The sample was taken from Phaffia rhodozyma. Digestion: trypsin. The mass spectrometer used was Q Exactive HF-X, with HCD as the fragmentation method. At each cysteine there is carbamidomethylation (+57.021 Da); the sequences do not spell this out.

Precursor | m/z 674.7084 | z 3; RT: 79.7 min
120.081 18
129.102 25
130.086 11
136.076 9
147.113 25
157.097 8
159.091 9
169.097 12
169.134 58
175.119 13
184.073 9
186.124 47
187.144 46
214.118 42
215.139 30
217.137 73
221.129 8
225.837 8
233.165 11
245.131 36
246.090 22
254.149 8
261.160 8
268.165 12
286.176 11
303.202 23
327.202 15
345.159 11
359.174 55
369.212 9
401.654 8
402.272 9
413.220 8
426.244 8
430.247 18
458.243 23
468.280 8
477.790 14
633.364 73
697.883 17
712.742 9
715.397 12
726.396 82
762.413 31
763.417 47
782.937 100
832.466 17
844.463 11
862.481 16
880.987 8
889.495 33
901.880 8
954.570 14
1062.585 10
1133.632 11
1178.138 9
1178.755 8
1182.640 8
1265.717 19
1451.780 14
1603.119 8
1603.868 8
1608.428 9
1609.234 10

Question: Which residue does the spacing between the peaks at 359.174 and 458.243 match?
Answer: The gap equals 99.069 and corresponds to valine (V), which has a residue mass of 99.068.

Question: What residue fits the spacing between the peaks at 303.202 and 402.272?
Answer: Gap: 99.070 | Match: valine (V) | Residue mass: 99.068

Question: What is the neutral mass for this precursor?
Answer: Neutral mass: 2021.103 Da; formula: (m/z − 1.00728) × 3.

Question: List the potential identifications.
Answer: {"IMNVIGEPVDERGPIVGVK": "99%"}

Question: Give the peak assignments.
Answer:
147.113 y1
303.202 y3
402.272 y4
954.570 y9
477.790 y9^2
1265.717 y12
633.364 y12^2
697.883 y13^2
1451.780 y14
726.396 y14^2
782.937 y15^2
832.466 y16^2
889.495 y17^2
245.131 b2
359.174 b3
458.243 b4
129.102 y1-18
130.086 y1-17
286.176 y3-17
880.987 y17-17^2
217.137 a2
430.247 a4
157.097 int(VG)
186.124 int(NV-28)
214.118 int(NV)
246.090 int(MN)
268.165 int(GPI)
327.202 int(NVI)
345.159 int(MNV)

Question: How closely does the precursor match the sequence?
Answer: That is an error of +2.7 ppm, since the calculated m/z is 674.7066.

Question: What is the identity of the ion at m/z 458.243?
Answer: Ion: b4. m/z: 458.243. Corresponds to the first 4 residues (IMNV), charge 1+.